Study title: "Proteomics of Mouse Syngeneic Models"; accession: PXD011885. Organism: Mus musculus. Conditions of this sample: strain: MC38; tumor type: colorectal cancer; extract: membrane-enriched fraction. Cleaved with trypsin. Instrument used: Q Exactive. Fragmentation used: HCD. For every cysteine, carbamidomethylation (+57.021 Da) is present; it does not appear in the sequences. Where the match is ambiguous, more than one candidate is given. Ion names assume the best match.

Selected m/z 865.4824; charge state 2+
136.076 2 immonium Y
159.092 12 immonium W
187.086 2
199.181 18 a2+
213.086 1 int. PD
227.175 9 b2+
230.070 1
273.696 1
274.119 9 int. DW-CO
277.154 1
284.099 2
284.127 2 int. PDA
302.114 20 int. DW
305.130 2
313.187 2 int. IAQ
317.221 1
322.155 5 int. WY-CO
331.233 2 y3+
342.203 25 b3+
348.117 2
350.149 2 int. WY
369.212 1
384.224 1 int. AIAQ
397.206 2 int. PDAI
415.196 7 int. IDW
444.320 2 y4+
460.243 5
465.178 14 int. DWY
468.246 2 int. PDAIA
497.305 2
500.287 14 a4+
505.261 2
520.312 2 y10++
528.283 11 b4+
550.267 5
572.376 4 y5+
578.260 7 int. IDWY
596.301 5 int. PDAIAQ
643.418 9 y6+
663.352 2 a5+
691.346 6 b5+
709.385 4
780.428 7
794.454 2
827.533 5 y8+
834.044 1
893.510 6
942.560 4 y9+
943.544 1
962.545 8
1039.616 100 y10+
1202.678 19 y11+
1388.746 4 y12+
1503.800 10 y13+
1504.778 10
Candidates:
- IIDWYPDAIAQLALK (near certain, 99%)
Modifications: none
Formula: C83H128N18O22
Theoretical neutral mass: 1728.9451 Da
Error: +3.0 ppm